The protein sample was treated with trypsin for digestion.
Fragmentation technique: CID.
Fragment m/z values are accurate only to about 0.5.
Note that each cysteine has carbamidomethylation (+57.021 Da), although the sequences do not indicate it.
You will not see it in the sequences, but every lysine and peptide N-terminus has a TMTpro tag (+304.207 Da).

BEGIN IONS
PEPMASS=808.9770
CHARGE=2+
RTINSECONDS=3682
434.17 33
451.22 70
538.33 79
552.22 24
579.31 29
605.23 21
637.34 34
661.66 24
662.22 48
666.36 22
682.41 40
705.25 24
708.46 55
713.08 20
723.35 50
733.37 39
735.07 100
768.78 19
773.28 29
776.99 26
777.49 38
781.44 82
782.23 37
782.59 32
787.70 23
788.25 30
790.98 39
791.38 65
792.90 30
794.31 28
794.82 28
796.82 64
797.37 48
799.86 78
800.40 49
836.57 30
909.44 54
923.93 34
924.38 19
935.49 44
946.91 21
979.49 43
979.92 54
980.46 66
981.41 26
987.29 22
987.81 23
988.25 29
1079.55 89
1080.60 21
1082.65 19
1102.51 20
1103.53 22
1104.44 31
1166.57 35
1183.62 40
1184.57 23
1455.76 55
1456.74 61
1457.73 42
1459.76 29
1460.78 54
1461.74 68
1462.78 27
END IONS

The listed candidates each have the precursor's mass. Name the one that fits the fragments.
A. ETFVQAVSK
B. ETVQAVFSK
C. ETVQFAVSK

Answer: A, ETFVQAVSK. Matched b and y ions per candidate: 15 for A, 7 for B and 11 for C.

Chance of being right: 0.99
Annotated peaks: y1 451.22, y2 538.33, y3 637.34, y4 708.46, y5 836.57, y6 935.49, y7 1082.65, y8 1183.62, b1 434.17, b3 682.41, b4 781.44, b5 909.44, b6 980.46, b7 1079.55, b8 1166.57, p-18^2+ 799.86, b6 13C 981.41, b7 13C 1080.60, y8 13C 1184.57